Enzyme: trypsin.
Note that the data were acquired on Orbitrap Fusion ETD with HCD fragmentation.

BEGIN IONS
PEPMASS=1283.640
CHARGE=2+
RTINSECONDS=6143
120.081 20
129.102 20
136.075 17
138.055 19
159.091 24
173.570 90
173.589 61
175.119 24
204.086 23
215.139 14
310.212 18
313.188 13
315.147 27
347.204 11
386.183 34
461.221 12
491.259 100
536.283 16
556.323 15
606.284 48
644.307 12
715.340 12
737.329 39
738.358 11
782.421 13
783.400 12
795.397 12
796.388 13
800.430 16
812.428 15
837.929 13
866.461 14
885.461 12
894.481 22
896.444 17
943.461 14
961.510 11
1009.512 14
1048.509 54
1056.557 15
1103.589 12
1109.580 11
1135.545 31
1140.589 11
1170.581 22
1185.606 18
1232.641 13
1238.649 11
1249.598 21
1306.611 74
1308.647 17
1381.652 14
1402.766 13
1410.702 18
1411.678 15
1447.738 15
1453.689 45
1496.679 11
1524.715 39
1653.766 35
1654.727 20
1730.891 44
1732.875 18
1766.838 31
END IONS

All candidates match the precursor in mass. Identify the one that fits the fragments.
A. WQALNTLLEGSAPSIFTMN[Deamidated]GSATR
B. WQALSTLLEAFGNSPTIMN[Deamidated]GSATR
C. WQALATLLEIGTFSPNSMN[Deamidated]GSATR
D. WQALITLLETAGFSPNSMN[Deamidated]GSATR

The peptide is WQALSTLLEAFGNSPTIMN[Deamidated]GSATR (B).

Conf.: 0.99
Annotated peaks: {"175.12": "y1", "347.20": "y3", "491.26": "y5", "606.28": "y6", "737.33": "y7", "1048.51": "y10", "1135.55": "y11", "1249.60": "y12", "1306.61": "y13", "1453.69": "y14", "1524.72": "y15", "1653.77": "y16", "1766.84": "y17", "315.15": "b2", "386.18": "b3", "800.43": "b7", "782.42": "b7-18", "783.40": "b7-17", "215.14": "int. TL", "313.19": "int. QAL", "120.08": "Imm-F", "159.09": "Imm-W"}